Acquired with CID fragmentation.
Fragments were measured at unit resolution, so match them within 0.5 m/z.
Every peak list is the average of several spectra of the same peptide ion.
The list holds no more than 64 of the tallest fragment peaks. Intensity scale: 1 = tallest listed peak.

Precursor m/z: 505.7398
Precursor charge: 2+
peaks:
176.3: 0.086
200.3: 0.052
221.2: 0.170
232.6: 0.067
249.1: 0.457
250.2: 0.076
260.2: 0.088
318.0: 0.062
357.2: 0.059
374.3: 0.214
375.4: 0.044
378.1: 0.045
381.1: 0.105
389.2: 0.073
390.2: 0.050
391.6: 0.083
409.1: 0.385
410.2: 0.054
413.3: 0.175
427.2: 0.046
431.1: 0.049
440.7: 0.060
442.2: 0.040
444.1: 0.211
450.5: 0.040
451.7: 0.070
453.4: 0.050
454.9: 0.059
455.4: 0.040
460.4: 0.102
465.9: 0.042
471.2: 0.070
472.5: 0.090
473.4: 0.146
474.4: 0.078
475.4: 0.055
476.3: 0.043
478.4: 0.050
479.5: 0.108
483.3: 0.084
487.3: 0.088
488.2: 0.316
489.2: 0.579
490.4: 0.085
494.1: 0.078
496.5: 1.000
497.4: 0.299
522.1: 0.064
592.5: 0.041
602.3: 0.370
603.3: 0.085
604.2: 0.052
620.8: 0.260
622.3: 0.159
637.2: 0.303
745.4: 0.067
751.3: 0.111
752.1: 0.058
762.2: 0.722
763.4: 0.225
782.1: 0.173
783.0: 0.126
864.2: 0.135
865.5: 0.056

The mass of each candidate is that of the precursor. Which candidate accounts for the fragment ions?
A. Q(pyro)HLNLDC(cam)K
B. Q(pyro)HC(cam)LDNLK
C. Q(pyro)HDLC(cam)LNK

B, namely Q(pyro)HC(cam)LDNLK. Tally of matched b and y ions: 5 for A, 12 for B and 7 for C.

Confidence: almost certain, 99%
Explained peaks:
a2+	221.2
b2+	249.1
y2+	260.2
y3-NH3+	357.2
y3+	374.3
y3+ isotope	375.4
a3+	381.1
b3+	409.1
b3+ isotope	410.2
y4-H2O+	471.2
y4+	489.2
y4+ isotope	490.4
precursor-H2O++	496.5
b4+	522.1
y5+	602.3
y5+ isotope	603.3
b5+	637.2
y6-NH3+	745.4
b6+	751.3
y6+	762.2
b7+	864.2